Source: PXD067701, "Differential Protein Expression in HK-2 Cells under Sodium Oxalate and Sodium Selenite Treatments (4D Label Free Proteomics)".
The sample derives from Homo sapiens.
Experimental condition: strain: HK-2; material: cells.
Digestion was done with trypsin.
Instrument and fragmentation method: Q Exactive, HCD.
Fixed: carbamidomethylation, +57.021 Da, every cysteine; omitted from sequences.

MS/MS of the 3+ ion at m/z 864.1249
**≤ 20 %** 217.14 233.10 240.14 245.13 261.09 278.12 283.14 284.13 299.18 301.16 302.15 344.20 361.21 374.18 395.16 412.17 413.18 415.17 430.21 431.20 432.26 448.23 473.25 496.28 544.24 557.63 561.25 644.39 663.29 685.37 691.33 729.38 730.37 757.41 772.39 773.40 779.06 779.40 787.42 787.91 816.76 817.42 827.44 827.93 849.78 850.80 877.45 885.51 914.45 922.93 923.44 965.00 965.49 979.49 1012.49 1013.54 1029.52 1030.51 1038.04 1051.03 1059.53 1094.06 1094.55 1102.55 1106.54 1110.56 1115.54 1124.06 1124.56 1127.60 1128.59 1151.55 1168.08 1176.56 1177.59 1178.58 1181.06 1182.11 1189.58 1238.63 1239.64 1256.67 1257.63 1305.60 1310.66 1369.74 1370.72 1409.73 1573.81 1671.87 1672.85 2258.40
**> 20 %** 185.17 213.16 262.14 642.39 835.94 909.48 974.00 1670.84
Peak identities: 185.17 a2, 213.16 b2, 217.14 internal-LM-CO, 233.10 internal-ME-CO, 245.13 internal-LM, 261.09 internal-ME, 262.14 y2, 302.15 internal-FPG, 344.20 b3, 361.21 y3, 374.18 internal-LME, 473.25 b4, 496.28 internal-PLAVD, 642.39 y6, 685.37 y12^2+, 757.41 y7, 773.40 b6, 787.42 y14^2+, 827.44 y15-NH3^2+, 835.94 y15^2+, 885.51 y8, 909.48 y16^2+, 965.00 y17-H2O^2+, 965.49 y17-NH3^2+, 974.00 y17^2+, 1013.54 y9, 1051.03 y18-NH3^2+, 1059.53 y18^2+, 1106.54 b19-H2O^2+, 1115.54 b19^2+, 1124.06 y19^2+, 1124.56 y19^2+ iso1, 1127.60 y10, 1181.06 y20-NH3^2+, 1189.58 y20^2+, 1238.63 y11-H2O, 1239.64 y11-NH3, 1256.67 y11, 1369.74 y12, 1573.81 y14
Peptide candidates:
1) VLMEK(carb)EFPGFLENQKDPLAVDK - highly likely
Modified residues: carbamylation on K5; Theoretical neutral mass: 2589.3149 Da; Matched intensity: 61%; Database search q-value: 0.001; Organism: Homo sapiens; Residues whose order the peaks leave open: V1-L2, G9-F10, P17-A19, D21-K22